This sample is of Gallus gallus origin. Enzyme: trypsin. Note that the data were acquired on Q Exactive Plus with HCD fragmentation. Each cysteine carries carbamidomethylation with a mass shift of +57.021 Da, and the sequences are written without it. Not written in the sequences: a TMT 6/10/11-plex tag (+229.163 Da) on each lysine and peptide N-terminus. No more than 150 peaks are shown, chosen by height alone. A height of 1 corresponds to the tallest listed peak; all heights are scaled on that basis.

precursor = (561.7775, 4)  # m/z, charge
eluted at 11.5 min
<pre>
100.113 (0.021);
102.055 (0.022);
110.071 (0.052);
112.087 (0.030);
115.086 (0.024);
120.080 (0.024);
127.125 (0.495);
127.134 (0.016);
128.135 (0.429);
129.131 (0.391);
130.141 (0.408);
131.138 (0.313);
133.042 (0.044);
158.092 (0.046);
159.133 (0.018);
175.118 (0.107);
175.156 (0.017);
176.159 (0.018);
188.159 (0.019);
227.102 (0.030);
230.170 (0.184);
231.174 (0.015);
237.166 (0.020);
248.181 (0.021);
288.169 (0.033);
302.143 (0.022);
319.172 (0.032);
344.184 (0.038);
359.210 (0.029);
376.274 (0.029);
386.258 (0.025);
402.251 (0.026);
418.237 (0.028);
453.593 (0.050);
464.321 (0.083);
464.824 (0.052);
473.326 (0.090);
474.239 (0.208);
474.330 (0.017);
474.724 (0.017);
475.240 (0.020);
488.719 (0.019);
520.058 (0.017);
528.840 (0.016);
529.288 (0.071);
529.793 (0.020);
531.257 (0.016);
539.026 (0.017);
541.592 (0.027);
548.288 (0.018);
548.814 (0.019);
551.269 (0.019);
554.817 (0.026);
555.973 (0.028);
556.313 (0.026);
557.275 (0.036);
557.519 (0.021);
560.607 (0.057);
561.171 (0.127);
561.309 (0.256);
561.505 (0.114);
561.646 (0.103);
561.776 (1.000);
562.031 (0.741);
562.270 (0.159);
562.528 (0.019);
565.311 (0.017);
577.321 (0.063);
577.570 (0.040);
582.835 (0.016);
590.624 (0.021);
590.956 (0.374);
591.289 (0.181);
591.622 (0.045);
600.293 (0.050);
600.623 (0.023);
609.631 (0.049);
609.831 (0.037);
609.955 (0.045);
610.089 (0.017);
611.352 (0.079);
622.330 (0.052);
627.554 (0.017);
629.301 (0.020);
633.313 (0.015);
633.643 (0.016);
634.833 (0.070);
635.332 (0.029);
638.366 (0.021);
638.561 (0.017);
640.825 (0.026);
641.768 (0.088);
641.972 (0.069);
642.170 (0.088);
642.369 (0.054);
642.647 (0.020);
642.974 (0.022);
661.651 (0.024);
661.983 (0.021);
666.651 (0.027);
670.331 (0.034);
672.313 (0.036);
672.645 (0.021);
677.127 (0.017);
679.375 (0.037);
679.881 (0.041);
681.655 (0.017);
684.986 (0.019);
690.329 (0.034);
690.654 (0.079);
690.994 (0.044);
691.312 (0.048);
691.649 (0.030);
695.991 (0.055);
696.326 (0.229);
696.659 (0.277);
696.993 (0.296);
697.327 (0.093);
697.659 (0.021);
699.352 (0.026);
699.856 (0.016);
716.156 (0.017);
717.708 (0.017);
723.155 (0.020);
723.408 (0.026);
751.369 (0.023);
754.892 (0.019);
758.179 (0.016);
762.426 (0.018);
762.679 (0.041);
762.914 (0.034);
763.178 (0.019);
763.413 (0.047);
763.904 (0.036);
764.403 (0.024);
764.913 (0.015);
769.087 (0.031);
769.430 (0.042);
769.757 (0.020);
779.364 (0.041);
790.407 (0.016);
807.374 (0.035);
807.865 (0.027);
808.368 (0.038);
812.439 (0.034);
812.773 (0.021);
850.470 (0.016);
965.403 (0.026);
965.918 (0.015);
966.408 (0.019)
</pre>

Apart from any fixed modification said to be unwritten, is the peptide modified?
Negative.

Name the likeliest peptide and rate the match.
EDGRCECKEGFVGSR [confident, 99%]

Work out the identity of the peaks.
102.055 is imm E, 112.087 is imm R-NH3, 120.080 is imm F, 127.125 is tag reporter, 127.134 is tag reporter, 128.135 is tag reporter, 129.131 is tag reporter, 130.141 is tag reporter, 131.138 is tag reporter, 133.042 is imm C(cam), 158.092 is y1-NH3, 175.118 is y1, 230.170 is tag ion, 231.174 is tag ion isotope, 302.143 is y3-NH3, 319.172 is y3, 344.184 is b4²⁺, 359.210 is b1, 418.237 is y4, 474.239 is b2, 475.240 is b2 isotope, 488.719 is b6²⁺, 531.257 is b3, 541.592 is b9³⁺, 554.817 is y8²⁺, 557.275 is prec-H2O⁴⁺, 557.519 is prec-NH3⁴⁺, 561.776 is prec⁴⁺, 562.031 is prec⁴⁺ isotope, 565.311 is y5, 590.956 is y13³⁺, 591.289 is y13³⁺ isotope, 591.622 is y13³⁺ 2nd isotope, 622.330 is y6, 629.301 is y14³⁺, 634.833 is y9²⁺, 635.332 is y9²⁺ isotope, 642.647 is b12³⁺, 661.651 is b13³⁺, 661.983 is b13³⁺ isotope, 670.331 is b4-NH3, 690.654 is b14³⁺, 690.994 is b14³⁺ isotope, 699.352 is y10²⁺, 699.856 is y10²⁺ isotope, 751.369 is y7, 779.364 is y11²⁺

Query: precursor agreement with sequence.
From the calculated m/z, 561.7780, an error of -0.9 ppm follows.

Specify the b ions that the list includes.
b1, b2, b3, b4, b6, b9, b12, b13 and b14.

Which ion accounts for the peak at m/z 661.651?
The peak at m/z 661.651 is b13³⁺: the first 13 residues (EDGRCECKEGFVG), charge 3+.